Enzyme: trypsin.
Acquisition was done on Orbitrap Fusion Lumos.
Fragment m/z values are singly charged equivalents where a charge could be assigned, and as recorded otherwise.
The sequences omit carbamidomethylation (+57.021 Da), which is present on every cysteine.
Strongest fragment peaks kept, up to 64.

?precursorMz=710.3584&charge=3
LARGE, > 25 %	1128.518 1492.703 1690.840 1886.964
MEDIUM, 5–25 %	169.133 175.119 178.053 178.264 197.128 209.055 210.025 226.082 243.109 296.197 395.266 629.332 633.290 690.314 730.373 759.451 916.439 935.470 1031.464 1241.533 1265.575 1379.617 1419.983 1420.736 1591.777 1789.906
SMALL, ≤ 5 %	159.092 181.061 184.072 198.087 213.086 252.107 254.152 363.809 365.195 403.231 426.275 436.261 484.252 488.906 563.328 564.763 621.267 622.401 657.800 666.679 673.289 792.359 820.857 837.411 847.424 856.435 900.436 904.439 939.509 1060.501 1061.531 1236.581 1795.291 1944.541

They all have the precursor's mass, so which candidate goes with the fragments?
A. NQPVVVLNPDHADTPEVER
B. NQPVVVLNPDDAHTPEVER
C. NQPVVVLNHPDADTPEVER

Best fit: C
Matched ions (b and y): 15 for A, 14 for B and 17 for C.

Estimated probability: 99%
Explained peaks:
1128.518 → y10
1886.964 → y17
1690.840 → y15
1492.703 → y13
1591.777 → y14
1265.575 → y11
730.373 → y6
916.439 → y8
243.109 → b2
1379.617 → y12
226.082 → b2-17
296.197 → internal PVV
1789.906 → y16
197.128 → internal PV
169.133 → internal PV-28
395.266 → internal PVVV
935.470 → y17-17^2+
175.119 → y1
1031.464 → y9
633.290 → y11^2+
690.314 → y12^2+
837.411 → y15-17^2+
564.763 → y10^2+
403.231 → y3
213.086 → internal PD
365.195 → internal LNH
252.107 → internal NH